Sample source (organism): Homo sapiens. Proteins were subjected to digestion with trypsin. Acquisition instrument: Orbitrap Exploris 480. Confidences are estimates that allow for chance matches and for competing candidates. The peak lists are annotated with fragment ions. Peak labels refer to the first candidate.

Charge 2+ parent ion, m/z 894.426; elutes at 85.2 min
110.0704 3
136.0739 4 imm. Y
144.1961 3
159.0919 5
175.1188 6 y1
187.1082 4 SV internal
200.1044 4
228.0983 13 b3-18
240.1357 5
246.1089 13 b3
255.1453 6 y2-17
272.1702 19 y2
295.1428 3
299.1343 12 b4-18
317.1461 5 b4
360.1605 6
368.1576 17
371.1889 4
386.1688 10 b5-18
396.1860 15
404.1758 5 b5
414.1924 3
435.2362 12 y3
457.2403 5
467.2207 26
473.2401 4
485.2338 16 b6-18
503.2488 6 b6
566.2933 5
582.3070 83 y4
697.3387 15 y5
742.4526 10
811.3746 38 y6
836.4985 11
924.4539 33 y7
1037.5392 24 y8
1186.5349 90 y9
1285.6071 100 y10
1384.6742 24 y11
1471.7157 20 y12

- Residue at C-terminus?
  Arginine (R).

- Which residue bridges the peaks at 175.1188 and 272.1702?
  Observed 97.0514, residue mass 97.0528, matched to proline (P).

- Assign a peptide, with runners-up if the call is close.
  SGTASVVC[Methylthio]LLNN[Deamidated]FYPR
Posterior probability: 98%
Also possible: none close